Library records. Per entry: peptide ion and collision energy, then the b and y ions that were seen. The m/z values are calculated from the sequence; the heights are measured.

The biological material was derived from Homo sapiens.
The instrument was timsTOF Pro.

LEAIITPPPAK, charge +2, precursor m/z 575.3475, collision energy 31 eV
243.134,100 [b2]
412.255,86 [y4]
314.171,67 [b3]
610.356,54 [y6]
427.255,52 [b4]
907.561,49 [y9]
1036.604,46 [y10]
641.387,45 [b6]
509.308,34 [y5]
836.524,6 [y8]

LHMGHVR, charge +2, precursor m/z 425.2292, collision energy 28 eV
599.308,100 [y5]
251.150,71 [b2]
468.268,46 [y4]
382.191,41 [b3]
736.367,41 [y6]

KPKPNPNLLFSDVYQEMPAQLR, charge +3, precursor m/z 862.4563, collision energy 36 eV
584.352,100 [y5]
725.906,87 [b13 2+]
568.282,74 [y9 2+]
792.380,74 [y13 2+]
807.438,63 [b14 2+]
1180.607,60 [y20 2+]
1001.509,52 [b17 2+]
501.808,52 [b9 2+]
416.262,50 [y3]
565.346,47 [b5]
871.467,47 [b15 2+]
1349.652,47 [y11]
715.392,47 [y6]
844.435,45 [y7]
1206.125,44 [b21 2+]
487.299,44 [y4]
445.266,43 [b8 2+]
1085.554,43 [b19 2+]
1002.609,42 [b9]
935.989,42 [b16 2+]
676.372,41 [b12 2+]
889.525,39 [b8]
617.816,36 [y10 2+]
1149.678,36 [b10]
1135.556,35 [y9]
905.464,30 [y15 2+]
972.493,25 [y8]
1450.805,17 [b13]
776.441,4 [b7]

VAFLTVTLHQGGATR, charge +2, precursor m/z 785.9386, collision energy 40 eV
589.305,100 [y6]
839.448,96 [y8]
631.381,86 [b6]
726.364,86 [y7]
276.167,77 [y2]
318.181,70 [b3]
940.496,68 [y9]
1110.631,65 [b10]
1039.564,48 [y10]
1253.696,47 [y12]
1140.612,37 [y11]
461.247,16 [y5]